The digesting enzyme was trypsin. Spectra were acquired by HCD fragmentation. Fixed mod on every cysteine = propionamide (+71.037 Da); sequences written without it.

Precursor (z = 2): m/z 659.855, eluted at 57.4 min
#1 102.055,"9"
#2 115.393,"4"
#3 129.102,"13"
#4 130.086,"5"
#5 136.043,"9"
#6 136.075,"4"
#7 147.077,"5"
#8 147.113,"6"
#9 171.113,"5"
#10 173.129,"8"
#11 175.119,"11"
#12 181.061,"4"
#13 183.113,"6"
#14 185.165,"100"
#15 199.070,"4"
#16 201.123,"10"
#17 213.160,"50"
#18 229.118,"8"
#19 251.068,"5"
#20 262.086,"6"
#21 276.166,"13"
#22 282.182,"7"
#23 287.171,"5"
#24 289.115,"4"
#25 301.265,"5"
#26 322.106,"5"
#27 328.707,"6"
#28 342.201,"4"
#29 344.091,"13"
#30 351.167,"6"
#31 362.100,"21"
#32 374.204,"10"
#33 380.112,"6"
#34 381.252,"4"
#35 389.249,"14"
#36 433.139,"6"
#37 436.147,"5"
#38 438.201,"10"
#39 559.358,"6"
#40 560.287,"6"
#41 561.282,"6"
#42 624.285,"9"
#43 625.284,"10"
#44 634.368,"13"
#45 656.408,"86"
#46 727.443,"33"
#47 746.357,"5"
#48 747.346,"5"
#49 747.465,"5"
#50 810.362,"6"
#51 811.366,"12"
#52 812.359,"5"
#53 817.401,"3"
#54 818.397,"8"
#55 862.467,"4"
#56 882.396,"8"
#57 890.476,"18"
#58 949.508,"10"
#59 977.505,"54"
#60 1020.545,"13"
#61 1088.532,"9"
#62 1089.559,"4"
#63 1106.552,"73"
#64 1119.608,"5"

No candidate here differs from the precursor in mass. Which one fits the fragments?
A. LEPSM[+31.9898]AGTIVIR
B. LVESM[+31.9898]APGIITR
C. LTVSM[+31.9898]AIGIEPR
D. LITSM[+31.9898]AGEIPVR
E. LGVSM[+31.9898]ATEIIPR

Answer: B, LVESM[+31.9898]APGIITR. How many b and y ions does each candidate match? 1 for A, 12 for B, 1 for C, 1 for D and 2 for E.

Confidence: very likely, 90%
Peak identities:
175.119 y1
276.166 y2
389.249 y3
559.358 y5
656.408 y6
328.707 y6++
727.443 y7
890.476 y8
977.505 y9
1106.552 y10
213.160 b2
342.201 b3
1088.532 y10-H2O
185.165 a2
171.113 internal GI
201.123 internal VE-CO
229.118 internal VE
251.068 internal SM[+31.9898]
322.106 internal SM[+31.9898]A
362.100 internal ESM[+31.9898]-H2O
380.112 internal ESM[+31.9898]
381.252 internal PGII
102.055 imm(E)